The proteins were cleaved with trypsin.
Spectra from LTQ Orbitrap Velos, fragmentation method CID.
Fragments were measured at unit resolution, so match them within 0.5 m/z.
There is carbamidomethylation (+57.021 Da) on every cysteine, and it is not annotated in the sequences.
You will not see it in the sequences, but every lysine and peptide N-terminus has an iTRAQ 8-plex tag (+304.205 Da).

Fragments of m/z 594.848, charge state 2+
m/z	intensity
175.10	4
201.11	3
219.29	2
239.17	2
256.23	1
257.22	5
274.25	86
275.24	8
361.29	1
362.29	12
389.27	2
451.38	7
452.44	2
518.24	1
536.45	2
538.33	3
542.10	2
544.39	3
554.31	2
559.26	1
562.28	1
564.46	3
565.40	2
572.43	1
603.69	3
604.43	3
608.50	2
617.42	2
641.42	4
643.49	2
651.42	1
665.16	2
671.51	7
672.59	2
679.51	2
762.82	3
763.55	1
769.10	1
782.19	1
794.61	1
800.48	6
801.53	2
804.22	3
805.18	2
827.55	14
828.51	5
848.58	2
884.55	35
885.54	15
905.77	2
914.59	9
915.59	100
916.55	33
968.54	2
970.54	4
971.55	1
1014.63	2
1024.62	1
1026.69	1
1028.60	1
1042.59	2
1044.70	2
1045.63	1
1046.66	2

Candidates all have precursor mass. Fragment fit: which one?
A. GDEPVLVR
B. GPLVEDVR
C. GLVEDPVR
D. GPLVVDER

Option B.

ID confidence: firm, 99%
Ion assignments: y1 = 175.10, y2-17 = 257.22, y2 = 274.25, b1 = 362.29, y3 = 389.27, a3 = 544.39, b4 = 671.51, b4 isotope = 672.59, b5 = 800.48, b5 isotope = 801.53, y7 = 827.55, y7 isotope = 828.51, b6 = 915.59, b6 isotope = 916.55, b7 = 1014.63